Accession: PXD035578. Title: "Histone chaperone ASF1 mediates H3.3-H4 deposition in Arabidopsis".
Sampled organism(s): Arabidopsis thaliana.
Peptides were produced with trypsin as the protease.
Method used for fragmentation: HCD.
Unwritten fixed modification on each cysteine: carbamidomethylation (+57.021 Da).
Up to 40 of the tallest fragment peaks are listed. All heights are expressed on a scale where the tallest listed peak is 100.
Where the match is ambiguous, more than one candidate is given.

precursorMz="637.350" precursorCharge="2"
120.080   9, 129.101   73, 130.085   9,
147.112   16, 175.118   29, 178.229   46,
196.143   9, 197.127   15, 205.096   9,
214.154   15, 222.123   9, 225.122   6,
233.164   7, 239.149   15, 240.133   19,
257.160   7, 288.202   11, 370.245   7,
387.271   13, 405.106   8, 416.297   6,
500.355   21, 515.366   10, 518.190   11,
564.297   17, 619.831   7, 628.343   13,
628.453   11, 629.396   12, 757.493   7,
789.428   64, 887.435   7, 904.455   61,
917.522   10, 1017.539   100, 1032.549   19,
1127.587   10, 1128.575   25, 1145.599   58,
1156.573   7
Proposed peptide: QLDCELVIRK
Chance of being right: 70%
Other contenders: QLDCEIVIRK [30%]
The I/L forms fit the peaks equally well.
Peak assignments under the best match: 129.101: y1-H2O, 1032.549: y8, 564.297: b9++, 147.112: y1, 214.154: a2, 628.343: p-H2O++, 628.453: y5, 1127.587: b9, 917.522: y7, 515.366: y4, 130.085: y1-NH3, 757.493: y6, 370.245: y6-H2O++, 225.122: b2-NH3, 416.297: y3